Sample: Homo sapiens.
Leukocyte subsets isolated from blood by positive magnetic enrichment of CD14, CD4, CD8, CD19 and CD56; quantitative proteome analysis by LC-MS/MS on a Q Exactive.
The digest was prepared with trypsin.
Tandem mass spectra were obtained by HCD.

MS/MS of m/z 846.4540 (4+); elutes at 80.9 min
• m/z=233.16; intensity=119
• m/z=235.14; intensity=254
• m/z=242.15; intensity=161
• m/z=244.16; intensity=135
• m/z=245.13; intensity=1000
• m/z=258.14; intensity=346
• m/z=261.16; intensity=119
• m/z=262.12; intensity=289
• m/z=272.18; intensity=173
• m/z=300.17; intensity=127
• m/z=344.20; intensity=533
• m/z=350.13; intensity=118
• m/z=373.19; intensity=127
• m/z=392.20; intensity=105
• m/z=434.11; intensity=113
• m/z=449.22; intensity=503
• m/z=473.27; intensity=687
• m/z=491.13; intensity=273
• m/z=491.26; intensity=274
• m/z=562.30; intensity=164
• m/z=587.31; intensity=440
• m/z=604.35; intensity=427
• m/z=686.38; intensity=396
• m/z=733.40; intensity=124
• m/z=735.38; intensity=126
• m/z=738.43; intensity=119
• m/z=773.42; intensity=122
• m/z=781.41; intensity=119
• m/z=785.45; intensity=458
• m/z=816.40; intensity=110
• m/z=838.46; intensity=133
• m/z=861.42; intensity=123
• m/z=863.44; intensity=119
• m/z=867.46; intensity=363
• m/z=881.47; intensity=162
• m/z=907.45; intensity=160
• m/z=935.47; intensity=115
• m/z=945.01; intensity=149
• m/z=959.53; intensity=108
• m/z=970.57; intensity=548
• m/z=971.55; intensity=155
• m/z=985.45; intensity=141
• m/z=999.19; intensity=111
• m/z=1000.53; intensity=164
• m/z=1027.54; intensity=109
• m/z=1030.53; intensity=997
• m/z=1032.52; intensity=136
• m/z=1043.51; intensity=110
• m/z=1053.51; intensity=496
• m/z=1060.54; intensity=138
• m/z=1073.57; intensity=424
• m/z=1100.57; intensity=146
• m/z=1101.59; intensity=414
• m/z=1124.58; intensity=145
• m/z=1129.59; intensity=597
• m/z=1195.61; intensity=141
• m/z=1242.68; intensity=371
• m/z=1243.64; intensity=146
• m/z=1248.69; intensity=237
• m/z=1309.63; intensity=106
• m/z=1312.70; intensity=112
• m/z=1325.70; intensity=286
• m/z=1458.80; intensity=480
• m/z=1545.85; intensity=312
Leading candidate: FNKPFVFLMIEQNTKSPLFMGKVVNPTQK - high
Calculated monoisotopic mass: 3381.7981 Da
Matched intensity: 52%
Cleavages seen: 15 of 28
Protein: Alpha-1-antitrypsin (SERPINA1, P01009)
Location: 390-418
Organism: Homo sapiens
Measured neutral mass: 3381.787 Da
Order not shown by the fragments: F1-N2, K3-V6, F7-L8, E11-Q12, N13-K15, P17-L18, G21-K22, P26-K29
Fragment assignments: 473.27 (y4) | 970.57 (y9) | 344.20 (int PFV) | 449.22 (int LFMG) | 1458.80 (y13) | 785.45 (y7) | 587.31 (y5) | 604.35 (int PFVFL) | 1073.57 (y19++) | 1101.59 (y10) | 686.38 (y6) | 258.14 (y2-NH3) | 1545.85 (y14) | 262.12 (b2) | 1325.70 (y23++) | 491.26 (int PFVF) | 1248.69 (y11) | 1000.53 (y18-NH3++) | 945.01 (y17++) | 1243.64 (y22-NH3++) | 1124.58 (b9) | 1195.61 (y21++) | 373.19 (b3-NH3) | 735.38 (int PFVFLM) | 733.40 (b6) | 773.42 (y14++) | 863.44 (b7-NH3) | 392.20 (int FLM)